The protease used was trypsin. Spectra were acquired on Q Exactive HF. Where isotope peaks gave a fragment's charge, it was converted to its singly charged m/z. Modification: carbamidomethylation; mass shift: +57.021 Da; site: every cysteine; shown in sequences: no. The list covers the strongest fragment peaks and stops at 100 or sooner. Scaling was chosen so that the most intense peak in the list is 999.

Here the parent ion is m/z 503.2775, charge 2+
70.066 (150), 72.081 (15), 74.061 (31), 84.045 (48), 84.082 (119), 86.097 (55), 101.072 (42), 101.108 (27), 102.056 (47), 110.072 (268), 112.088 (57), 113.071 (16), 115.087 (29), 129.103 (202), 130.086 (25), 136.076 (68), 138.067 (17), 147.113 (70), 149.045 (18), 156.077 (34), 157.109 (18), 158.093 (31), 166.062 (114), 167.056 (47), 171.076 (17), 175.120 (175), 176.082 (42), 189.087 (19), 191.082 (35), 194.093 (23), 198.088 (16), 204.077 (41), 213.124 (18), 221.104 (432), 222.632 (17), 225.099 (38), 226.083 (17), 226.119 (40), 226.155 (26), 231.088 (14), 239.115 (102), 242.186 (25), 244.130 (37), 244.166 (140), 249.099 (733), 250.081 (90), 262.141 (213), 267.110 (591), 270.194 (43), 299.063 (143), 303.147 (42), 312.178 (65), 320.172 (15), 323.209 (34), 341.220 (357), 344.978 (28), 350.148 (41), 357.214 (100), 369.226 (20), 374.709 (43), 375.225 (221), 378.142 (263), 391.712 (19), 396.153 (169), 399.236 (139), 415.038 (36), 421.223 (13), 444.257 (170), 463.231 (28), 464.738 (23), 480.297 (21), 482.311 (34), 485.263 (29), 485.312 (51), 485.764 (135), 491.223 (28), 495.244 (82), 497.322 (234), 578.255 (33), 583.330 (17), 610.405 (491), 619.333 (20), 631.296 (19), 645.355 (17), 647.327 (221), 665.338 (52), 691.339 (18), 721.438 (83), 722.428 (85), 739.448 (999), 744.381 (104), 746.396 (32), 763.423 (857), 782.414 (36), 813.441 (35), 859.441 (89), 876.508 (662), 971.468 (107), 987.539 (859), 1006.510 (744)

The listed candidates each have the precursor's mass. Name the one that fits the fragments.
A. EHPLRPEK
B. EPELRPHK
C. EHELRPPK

(C)
The b and y ions that match come to 5 for A, 3 for B and 11 for C.

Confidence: almost certain
Ions assigned: 70.066 = imm(P), 84.045 = imm(E-H2O), 84.082 = imm(K-NH3), 86.097 = imm(L/I), 101.108 = imm(K), 102.056 = a1, 110.072 = imm(H), 112.088 = imm(R-NH3), 129.103 = y1-H2O, 130.086 = y1-NH3, 147.113 = y1, 226.155 = y2-H2O, 239.115 = a2, 244.166 = y2, 249.099 = b2-H2O, 267.110 = b2, 270.194 = internal LR, 323.209 = y3-H2O, 341.220 = y3, 378.142 = b3-H2O, 396.153 = b3, 399.236 = internal ELR, 421.223 = b7-H2O++, 480.297 = y4-NH3, 491.223 = b4-H2O, 497.322 = y4, 610.405 = y5, 647.327 = b5-H2O, 665.338 = b5, 721.438 = y6-H2O, 722.428 = y6-NH3, 739.448 = y6, 744.381 = b6-H2O, 859.441 = b7, 876.508 = y7